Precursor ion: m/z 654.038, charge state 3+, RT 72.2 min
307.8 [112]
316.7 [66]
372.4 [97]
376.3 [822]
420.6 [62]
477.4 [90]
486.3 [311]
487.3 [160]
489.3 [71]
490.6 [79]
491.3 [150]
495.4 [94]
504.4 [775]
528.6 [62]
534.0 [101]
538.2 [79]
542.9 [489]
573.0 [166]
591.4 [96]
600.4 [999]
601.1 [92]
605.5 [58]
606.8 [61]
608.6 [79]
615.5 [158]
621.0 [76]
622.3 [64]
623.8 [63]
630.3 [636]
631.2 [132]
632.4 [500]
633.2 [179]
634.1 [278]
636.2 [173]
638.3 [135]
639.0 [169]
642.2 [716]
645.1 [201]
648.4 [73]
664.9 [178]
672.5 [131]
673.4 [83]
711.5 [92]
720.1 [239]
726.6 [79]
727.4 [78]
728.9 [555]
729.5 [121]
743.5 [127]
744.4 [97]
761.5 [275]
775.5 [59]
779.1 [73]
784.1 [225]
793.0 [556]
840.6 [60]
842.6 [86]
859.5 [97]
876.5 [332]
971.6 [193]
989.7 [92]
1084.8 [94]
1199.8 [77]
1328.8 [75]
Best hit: K[+229.1629]LEELELDEQQK[+229.1629]
Match probability: 90%
Also possible: [+229.1629]-KLEELELDEQQK[+229.1629] 5%
Localization is not certain.
Formula: C80[13C]8H148N18[15N]2O29 | Theoretical neutral mass: 1959.0930 Da | Share of listed intensity explained: 62% | Bond coverage: 8 of 11 | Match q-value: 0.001 | Organism: Homo sapiens | Neutral mass: 1959.092 Da | Stretches of unproven order: K1-E4
Matched peaks (first sequence): 316.7: y(3)(2+), 376.3: y(1), 477.4: b(6)-H2O(2+), 486.3: b(6)(2+), 495.4: y(6)(2+), 504.4: y(2), 534.0: b(7)-H2O(2+), 542.9: b(7)(2+), 591.4: b(8)-H2O(2+), 600.4: b(3) or b(8)(2+), 615.5: y(3)-NH3, 632.4: y(3), 648.4: prec-H2O(3+), 664.9: b(9)(2+), 711.5: b(4)-H2O, 720.1: b(10)-H2O(2+), 728.9: b(10)(2+), 729.5: b(4), 743.5: y(4)-H2O, 761.5: y(4), 784.1: b(11)-H2O(2+), 793.0: b(11)(2+), 842.6: b(5), 859.5: y(5)-NH3, 876.5: y(5), 971.6: b(6), 989.7: y(6), 1084.8: b(7), 1199.8: b(8), 1328.8: b(9)

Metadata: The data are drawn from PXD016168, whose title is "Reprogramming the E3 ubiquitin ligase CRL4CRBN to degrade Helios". The sample analysed here came from Homo sapiens. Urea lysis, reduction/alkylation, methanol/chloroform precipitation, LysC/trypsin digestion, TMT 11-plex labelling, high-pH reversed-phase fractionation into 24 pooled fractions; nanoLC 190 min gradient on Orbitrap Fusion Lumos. Experimental condition: run type: fraction series; strain: Jurkat; material: cells; health: T-cell acute lymphoblastic leukemia cell line; time: 4 hours; tmt channels: vehicle (DMSO) x3, ALV1 1 µM, ALV2 1 µM; fraction: 12. Proteins were cut into peptides with trypsin. Acquisition: CID on Orbitrap Fusion Lumos. Fragment m/z values are accurate only to about 0.5.